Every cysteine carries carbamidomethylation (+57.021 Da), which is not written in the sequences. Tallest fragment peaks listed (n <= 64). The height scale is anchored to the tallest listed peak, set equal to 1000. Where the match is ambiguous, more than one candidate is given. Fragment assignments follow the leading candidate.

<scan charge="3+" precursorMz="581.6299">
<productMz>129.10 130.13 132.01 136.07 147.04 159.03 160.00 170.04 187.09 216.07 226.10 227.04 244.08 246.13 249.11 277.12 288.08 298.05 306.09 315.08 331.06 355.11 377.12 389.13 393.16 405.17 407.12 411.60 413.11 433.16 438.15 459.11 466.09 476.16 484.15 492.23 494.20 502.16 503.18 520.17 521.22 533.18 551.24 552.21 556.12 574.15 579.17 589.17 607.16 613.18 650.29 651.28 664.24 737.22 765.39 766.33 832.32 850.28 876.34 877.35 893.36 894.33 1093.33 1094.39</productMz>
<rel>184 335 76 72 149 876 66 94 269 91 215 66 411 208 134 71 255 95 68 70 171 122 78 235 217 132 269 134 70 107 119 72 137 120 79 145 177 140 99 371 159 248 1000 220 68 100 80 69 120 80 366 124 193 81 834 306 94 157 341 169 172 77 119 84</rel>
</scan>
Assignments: y1 = 147.04, y2 = 246.13, y3 = 393.16, y4 = 494.20, y5 = 551.24, y6 = 650.29, y7 = 765.39, y8 = 893.36, b2 = 244.08, b3 = 407.12, b4 = 520.17, b5 = 607.16, b6 = 664.24, b7 = 850.28, b9 = 1093.33, y1-H2O = 129.10, y4-H2O = 476.16, y5-H2O = 533.18, y8-NH3 = 876.34, y8-H2O^2 = 438.15, b2-H2O = 226.10, b3-H2O = 389.13, b4-H2O = 502.16, b5-H2O = 589.17, b7-H2O = 832.32, a2 = 216.07, a4 = 492.23, imm Y = 136.07, imm W = 159.03, b4 13C = 521.22, y5 13C = 552.21, y6 13C = 651.28, y7 13C = 766.33, y8-NH3 13C = 877.35, y8 13C = 894.33, b9 13C = 1094.39
ID: DKYISGWQDVGTFVK (prob. 99%)
Mods: none | Theoretical neutral mass: 1741.8675 Da | Error: +0.2 ppm | Bond coverage: 13 of 14 | Protein match: ATP-binding region, ATPase-like (Tery_4127, Q10X89) | Location: 351-365 | Taxon: Trichodesmium erythraeum | Precursor neutral mass: 1741.868 Da

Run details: Species: Trichodesmium erythraeum IMS101. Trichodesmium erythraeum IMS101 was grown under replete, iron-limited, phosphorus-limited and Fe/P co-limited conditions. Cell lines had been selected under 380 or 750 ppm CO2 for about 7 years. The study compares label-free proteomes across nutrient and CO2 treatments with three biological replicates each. Experimental condition: strain: IMS101. The digestion used trypsin. The mass spectrometer was Orbitrap Fusion. Fragment masses are of low resolution, good to about 0.5 m/z.